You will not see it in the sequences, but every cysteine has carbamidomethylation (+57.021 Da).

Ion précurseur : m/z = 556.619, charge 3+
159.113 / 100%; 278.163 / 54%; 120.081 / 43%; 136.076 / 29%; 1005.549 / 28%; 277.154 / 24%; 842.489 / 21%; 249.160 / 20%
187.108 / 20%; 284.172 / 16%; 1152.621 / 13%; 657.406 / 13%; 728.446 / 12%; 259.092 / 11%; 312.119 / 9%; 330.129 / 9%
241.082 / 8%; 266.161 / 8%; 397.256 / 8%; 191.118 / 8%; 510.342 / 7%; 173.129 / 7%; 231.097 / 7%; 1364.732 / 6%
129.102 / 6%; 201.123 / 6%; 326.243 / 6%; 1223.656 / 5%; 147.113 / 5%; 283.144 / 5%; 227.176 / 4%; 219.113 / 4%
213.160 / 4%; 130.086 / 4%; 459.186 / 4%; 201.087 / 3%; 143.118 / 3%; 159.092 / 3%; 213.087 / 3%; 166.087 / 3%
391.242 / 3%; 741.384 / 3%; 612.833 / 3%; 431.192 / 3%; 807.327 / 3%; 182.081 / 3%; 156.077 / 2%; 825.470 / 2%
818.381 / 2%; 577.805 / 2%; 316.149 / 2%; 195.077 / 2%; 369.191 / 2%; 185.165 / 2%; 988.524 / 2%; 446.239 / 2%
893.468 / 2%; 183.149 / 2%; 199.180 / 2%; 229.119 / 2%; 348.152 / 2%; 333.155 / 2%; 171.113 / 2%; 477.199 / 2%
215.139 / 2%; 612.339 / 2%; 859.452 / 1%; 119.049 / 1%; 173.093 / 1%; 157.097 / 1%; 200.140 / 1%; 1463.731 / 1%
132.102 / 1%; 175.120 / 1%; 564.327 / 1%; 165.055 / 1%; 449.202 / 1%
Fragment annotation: y1 (147.113) | y2 (284.172) | y3 (397.256) | y4 (510.342) | y5 (657.406) | y6 (728.446) | y7 (842.489) | y8 (1005.549) | y9 (1152.621) | y10 (1223.656) | b2 (187.108) | b3 (316.149) | y1-H2O (129.102) | y1-NH3 (130.086) | y2-H2O (266.161) | y7-NH3 (825.470) | y8-NH3 (988.524) | y12-H2O (1463.731) | a2 (159.113) | int(EA-CO) (173.093) | int(AF-CO) (191.118) | int(LL-CO) (199.180) | int(EA) (201.087) | int(VE-CO) (201.123) | int(AF) (219.113) | int(LL) (227.176) | int(VE) (229.119) | int(EE-CO) (231.097) | int(EE-H2O) (241.082) | int(EE) (259.092) | int(EEA-H2O) (312.119) | int(EEA) (330.129) | int(NAF) (333.155) | int(NAFL) (446.239) | int(EEAF) (477.199) | immonium F (120.081) | immonium Y (136.076)
Suggested sequence: SVEEAFYNAFLLHK
Confidence: 99%
Mods: none | Chemical formula: C79H114N18O22 | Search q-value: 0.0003 | Protein: Class II aldolase/adducin N-terminal domain-containing protein (NEMVEDRAFT_v1g204900, A7S0I0) | Order not shown by the fragments: S1-V2

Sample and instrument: Sample origin: Nematostella vectensis. Proteins were subjected to digestion with trypsin. MS instrument: Q Exactive. Peaks come from MaxQuant's processed lists, in which most multiply charged fragments are given as 1+.